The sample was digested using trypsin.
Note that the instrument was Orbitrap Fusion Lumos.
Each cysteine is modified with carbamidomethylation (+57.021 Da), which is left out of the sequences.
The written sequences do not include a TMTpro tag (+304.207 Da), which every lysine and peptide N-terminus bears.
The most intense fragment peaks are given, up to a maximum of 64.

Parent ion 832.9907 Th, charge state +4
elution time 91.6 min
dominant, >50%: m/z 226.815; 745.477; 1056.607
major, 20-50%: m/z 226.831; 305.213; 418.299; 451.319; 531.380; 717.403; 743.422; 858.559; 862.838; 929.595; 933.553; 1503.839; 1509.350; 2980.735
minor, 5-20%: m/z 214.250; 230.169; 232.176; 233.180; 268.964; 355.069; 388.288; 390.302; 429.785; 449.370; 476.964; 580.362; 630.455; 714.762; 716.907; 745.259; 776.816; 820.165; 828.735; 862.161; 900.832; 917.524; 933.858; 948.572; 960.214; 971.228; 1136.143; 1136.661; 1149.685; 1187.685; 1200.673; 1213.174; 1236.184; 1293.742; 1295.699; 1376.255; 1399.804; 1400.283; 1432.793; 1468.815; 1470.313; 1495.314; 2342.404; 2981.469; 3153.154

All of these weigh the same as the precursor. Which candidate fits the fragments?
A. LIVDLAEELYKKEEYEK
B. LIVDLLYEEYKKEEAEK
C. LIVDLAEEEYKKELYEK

Candidate A. Per candidate, the matched b and y ions number 24 for A, 12 for B and 20 for C.

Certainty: 99%
Assignments: 305.21 whole tag; 390.30 a1; 418.30 b1; 451.32 y1; 531.38 b2; 580.36 y2; 630.46 b3; 714.76 y9³⁺; 717.40 y6²⁺; 743.42 y3; 745.48 b4; 776.82 b12³⁺; 828.74 p-NH3⁴⁺; 858.56 b5; 862.16 y13³⁺; 862.84 b14³⁺; 929.60 b6; 933.55 y7²⁺; 948.57 b11²⁺; 960.21 b16³⁺; 971.23 y16³⁺; 1136.14 y10²⁺; 1187.69 b8; 1200.67 y11²⁺; 1236.18 y12²⁺; 1293.74 b14²⁺; 1399.80 y15²⁺